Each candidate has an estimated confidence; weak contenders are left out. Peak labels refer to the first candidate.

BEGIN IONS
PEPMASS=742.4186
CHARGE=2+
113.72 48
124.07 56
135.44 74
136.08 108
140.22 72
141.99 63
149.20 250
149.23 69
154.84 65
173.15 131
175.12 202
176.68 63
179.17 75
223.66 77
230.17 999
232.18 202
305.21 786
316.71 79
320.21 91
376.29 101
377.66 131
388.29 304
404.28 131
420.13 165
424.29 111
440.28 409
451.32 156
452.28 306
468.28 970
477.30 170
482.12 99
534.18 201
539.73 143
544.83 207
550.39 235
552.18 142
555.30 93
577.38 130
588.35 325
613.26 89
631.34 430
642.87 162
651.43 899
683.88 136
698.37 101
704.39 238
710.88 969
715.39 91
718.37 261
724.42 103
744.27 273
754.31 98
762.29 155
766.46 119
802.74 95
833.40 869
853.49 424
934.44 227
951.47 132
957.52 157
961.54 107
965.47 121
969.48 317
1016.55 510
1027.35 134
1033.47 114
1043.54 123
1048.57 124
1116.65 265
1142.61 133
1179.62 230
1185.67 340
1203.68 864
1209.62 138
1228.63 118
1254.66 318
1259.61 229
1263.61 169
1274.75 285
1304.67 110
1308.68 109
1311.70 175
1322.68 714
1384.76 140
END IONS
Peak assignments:
  550.39 y2
  651.43 y3
  766.46 y4
  853.49 y5
  1016.55 y6
  468.28 b1
  631.34 b2
  718.37 b3
  833.40 b4
  934.44 b5
  683.88 b6^2+
  440.28 a1
  136.08 Imm-Y
  305.21 cleaved tag
Matches: {"[TMTpro]-YYSDTK[TMTpro]V": "99%"}
Mods: a TMTpro tag on the N-terminus and a TMTpro tag on K6
Elemental formula: C56[13C]14H108N10[15N]4O20
Monoisotopic mass: 1482.8215 Da
Explained intensity: 32%
Cleavages seen: 6 of 6
Taxon: Mus musculus

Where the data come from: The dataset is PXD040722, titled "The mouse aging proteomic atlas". The analysed material came from Mus musculus. Sample conditions: strain: C57BL/6J; genotype: wild type; mixed in run: ages 6, 15, 24 and 30 months. The sample was digested using trypsin. Analysis was carried out on Orbitrap Fusion Lumos.